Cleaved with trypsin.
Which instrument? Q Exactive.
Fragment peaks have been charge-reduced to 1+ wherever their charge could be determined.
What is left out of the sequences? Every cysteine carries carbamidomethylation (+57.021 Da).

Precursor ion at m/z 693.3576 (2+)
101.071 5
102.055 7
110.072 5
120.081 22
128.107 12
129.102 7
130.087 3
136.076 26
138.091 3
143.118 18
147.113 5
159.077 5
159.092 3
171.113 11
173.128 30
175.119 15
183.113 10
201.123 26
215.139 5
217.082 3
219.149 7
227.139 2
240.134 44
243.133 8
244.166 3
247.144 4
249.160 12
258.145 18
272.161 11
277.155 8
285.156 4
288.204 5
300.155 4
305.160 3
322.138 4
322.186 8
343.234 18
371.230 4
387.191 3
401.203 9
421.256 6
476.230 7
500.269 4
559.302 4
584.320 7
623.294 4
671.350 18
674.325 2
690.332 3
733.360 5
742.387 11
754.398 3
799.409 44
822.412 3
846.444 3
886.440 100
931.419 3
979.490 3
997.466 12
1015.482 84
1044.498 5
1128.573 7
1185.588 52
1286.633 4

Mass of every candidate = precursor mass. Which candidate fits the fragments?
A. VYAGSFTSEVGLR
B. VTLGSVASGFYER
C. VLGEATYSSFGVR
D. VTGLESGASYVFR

D: VTGLESGASYVFR. b and y ions matched: 3 for A, 6 for B, 2 for C and 16 for D.

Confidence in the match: very high
Fragment assignments:
102.055: imm E
120.081: imm F
136.076: imm Y
143.118: internal GL-CO
159.077: internal TG
171.113: internal GL
173.128: a2
175.119: y1
183.113: b2-H2O
201.123: b2
215.139: internal LE-CO
217.082: internal ES
219.149: internal VF-CO
240.134: b3-H2O
243.133: internal LE
247.144: internal VF
258.145: b3
272.161: internal TGL
300.155: internal GLE
305.160: y2-NH3
322.138: internal ASY
322.186: y2
343.234: a4
371.230: b4
401.203: internal TGLE
421.256: y3
500.269: b5
584.320: y4
671.350: y5
742.387: y6
799.409: y7
886.440: y8
997.466: y9-H2O
1015.482: y9
1128.573: y10
1185.588: y11
1286.633: y12